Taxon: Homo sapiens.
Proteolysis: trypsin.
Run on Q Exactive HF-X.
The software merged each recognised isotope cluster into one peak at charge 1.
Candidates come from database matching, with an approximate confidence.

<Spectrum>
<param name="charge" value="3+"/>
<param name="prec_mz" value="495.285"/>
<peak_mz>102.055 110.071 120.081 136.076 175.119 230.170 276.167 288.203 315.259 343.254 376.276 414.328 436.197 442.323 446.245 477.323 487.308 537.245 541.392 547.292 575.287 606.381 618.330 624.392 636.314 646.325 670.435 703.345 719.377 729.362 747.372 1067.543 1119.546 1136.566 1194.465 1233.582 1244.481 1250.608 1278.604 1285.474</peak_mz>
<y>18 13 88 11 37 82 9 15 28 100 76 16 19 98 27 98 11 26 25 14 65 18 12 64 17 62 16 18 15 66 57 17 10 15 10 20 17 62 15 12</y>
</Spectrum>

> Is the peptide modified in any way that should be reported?
Yes, list a TMT 6/10/11-plex tag on the N-terminus and a TMT 6/10/11-plex tag on K9.

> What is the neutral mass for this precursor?
That works out to 1482.833 Da: (m/z − 1.00728) × 3.

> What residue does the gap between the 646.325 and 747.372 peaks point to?
The residue mass of threonine (T) is 101.048, which matches the gap of 101.047.

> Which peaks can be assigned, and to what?
- 102.055: E immonium
- 120.081: F immonium
- 230.170: whole tag
- 376.276: y1
- 446.245: b2
- 477.323: y2
- 547.292: a3
- 575.287: b3
- 606.381: y3-H2O
- 618.330: a4
- 624.392: y3
- 646.325: b4
- 719.377: a5
- 729.362: b5-H2O
- 747.372: b5

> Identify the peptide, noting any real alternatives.
[+229.1629]-SEEATLFTK[+229.1629] (confidence 0.99)

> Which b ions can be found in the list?
b2, b3, b4 and b5.